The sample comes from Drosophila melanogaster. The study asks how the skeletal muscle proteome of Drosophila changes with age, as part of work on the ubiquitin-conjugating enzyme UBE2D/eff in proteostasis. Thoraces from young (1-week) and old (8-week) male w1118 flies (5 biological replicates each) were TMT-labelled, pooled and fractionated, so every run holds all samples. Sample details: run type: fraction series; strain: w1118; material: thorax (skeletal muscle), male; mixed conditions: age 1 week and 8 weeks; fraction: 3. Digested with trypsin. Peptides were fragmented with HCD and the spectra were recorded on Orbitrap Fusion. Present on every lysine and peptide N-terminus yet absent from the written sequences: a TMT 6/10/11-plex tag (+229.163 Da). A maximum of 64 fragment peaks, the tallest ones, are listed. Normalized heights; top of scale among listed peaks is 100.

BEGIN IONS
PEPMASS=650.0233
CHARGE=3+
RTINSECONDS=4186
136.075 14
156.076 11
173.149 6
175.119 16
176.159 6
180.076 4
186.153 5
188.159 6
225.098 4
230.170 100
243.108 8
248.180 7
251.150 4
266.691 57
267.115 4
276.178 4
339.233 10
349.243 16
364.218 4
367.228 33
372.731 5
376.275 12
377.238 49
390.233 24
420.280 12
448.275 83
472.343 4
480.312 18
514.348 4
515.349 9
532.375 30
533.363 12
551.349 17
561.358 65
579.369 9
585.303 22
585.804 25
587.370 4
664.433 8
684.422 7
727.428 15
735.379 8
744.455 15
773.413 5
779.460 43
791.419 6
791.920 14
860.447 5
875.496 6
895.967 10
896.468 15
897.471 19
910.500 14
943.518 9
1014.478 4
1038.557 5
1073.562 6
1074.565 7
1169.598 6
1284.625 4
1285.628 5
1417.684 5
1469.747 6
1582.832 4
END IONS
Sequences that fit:
  HLALDMYMPDKR - 0.99
Mods: only the fixed ones; Molecular formula: C81[13C]8H144N20[15N]2O22S2; Matched intensity: 54%; Bonds covered: 10 of 11; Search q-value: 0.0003; Protein match: Large ribosomal subunit protein uL6 (RpL9, P50882); Location: 40-51; Observed mass: 1947.048 Da
Peaks accounted for: imm(Y) at 136.075 | y1+ at 175.119 | intact tag at 230.170 | y2++ at 266.691 | b3++ at 276.178 | a1+ at 339.233 | y4-NH3++ at 364.218 | b1+ at 367.228 | y4++ at 372.731 | b5++ at 390.233 | b2+ at 480.312 | y2-NH3+ at 515.349 | y2+ at 532.375 | b3+ at 551.349 | y7++ at 585.303 | y7++ 13C at 585.804 | b4+ at 664.433 | y4-NH3+ at 727.428 | y4+ at 744.455 | b5+ at 779.460 | y11++ at 791.419 | y5+ at 875.496 | b6+ at 910.500 | y6+ at 1038.557 | b7+ at 1073.562 | b7+ 13C at 1074.565 | y7+ at 1169.598 | y8+ at 1284.625 | y8+ 13C at 1285.628